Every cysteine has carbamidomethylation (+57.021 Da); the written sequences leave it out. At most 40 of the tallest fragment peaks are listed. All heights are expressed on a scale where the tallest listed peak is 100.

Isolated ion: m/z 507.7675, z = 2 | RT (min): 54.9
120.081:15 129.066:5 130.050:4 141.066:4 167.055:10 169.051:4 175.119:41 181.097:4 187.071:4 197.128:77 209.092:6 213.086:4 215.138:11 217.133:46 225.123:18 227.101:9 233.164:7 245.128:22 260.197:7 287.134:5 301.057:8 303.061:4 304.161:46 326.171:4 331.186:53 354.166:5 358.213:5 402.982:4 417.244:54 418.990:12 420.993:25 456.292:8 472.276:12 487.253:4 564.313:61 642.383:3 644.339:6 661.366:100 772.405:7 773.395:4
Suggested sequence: [-17.0265]-QLEPFIER
Confidence in the match: very high, 99%
Also possible: n/a
Modifications: cyclisation to pyroglutamate on the N-terminus | Formula: C47H71N11O14 | Theoretical neutral mass: 1013.5182 Da | Precursor error: +2.2 ppm | Explained intensity: 79% | Backbone bonds with an ion: 6 of 7 | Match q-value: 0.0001 | Order not shown by the fragments: Q1-L2
Matched peaks:
120.081 → imm(F)
175.119 → y1
197.128 → a2
209.092 → int(EP-H2O)
217.133 → int(PF-CO)
225.123 → b2
227.101 → int(EP)
245.128 → int(PF)
287.134 → y2-NH3
304.161 → y2
326.171 → a3
331.186 → y5++
354.166 → b3
358.213 → int(PFI)
417.244 → y3
487.253 → int(LEPF)
564.313 → y4
644.339 → y5-NH3
661.366 → y5

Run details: The proteins underwent trypsin digestion. Spectra from Q Exactive, fragmentation method HCD.